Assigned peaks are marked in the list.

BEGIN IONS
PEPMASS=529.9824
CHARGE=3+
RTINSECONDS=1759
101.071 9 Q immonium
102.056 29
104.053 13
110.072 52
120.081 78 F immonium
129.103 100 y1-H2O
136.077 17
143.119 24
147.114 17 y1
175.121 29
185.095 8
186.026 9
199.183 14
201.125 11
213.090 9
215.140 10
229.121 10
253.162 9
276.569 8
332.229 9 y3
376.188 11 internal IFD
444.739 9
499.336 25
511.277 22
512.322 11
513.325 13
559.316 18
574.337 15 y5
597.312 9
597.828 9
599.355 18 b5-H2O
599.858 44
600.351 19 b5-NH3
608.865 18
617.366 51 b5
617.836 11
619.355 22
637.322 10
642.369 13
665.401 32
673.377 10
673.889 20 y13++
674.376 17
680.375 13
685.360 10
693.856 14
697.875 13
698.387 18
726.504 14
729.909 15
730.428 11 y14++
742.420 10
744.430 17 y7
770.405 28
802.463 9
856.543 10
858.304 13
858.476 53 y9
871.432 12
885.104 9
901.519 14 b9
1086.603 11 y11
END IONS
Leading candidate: KIIFDIGGGIQNGKK (0.99)
Modified residues: none; Calculated mass: 1586.9144 Da; Intensity explained: 38%; Backbone bonds with an ion: 10 of 14; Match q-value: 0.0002; Residues whose order the peaks leave open: I3-F4, Q11-N12, G13-K14
Likely co-fragmented peptide: LRLEEEFGGEVEKVPVKR (4+), giving y1 175.121, y4 499.336, b4 512.322, y6 726.504, b6 770.405

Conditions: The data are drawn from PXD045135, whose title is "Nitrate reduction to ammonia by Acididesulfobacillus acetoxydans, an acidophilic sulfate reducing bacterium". This sample is of Acididesulfobacillus acetoxydans origin. Experimental condition: strain: DSM 29876; material: cells; medium: anoxic basal medium with glycerol and yeast extract; time: mid-exponential phase; treatment: sulfate as electron acceptor (20 mM sulfate). Digestion enzyme: trypsin. Setup: Orbitrap Exploris 480, HCD.